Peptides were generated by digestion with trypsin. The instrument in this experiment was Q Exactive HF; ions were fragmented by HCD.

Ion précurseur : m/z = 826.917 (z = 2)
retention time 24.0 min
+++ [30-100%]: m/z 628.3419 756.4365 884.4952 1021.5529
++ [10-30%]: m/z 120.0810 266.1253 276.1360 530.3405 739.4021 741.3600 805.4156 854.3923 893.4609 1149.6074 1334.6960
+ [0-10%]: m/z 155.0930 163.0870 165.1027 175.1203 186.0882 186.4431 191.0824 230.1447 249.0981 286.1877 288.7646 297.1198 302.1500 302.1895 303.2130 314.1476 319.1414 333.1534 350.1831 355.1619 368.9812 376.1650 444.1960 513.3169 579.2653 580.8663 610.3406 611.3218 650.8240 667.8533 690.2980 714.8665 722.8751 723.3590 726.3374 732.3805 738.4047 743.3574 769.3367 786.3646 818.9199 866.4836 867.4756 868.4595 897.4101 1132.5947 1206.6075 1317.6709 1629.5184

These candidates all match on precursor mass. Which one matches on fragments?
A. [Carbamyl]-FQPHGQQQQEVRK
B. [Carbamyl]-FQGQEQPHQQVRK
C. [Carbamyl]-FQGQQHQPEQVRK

Answer: C
How many b and y ions does each candidate match? 5 for A, 8 for B and 13 for C.

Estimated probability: 90%
Annotated peaks:
756.4365,y6+
1021.5529,y8+
884.4952,y7+
120.0810,imm F
739.4021,y6-NH3+
1334.6960,y11+
530.3405,y4+
1149.6074,y9+
266.1253,QH internal
319.1414,b2+
867.4756,y7-NH3+
303.2130,y2+
186.0882,QG internal
314.1476,QGQ internal
355.1619,QPE internal
191.0824,b1+
1132.5947,y9-NH3+
376.1650,b3+
769.3367,b6+
723.3590,y12-NH3++
866.4836,y7-H2O+
667.8533,y11++
897.4101,b7+
163.0870,a1+
722.8751,y12-H2O++
1317.6709,y11-NH3+
286.1877,y2-NH3+
513.3169,y4-NH3+